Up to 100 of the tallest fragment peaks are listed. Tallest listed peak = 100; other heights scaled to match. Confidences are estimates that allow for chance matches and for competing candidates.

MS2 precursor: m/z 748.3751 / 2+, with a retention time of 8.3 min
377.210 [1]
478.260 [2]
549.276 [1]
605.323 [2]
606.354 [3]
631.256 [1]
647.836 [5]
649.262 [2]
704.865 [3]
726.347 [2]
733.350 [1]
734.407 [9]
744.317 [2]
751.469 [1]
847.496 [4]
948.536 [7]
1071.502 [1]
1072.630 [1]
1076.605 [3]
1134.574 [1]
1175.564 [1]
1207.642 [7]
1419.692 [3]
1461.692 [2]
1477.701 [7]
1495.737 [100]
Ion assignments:
377.21 y3
478.26 y4
606.35 y5
631.26 b6-H2O
647.84 y11++
649.26 b6
704.87 y12++
734.41 y6
744.32 b7-H2O
847.50 y7
948.54 y8
1076.61 y9
1207.64 y10
1495.74 prec
Suggested sequence: SNSMQTIQKTTTR - near certain, 99%
Mods: none | Formula: C59H106N20O23S | Calculated mass: 1494.7460 Da | Intensity explained: 87% | Bonds covered: 10 of 12 | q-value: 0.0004 | Source protein: Keratin, type I cytoskeletal 18 (KRT18, P05783) | Organism: Homo sapiens | Neutral mass: 1494.736 Da

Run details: The sample analysed here came from Homo sapiens. Sample conditions: material: pleural effusion cells; clinical group: epithelioid malignant pleural mesothelioma; extract: HLA class I peptides (W6/32 immunoprecipitation). Digestion: none; peptides measured without protease treatment. Measurements were performed with Bruker Daltonics timsTOF series as the instrument.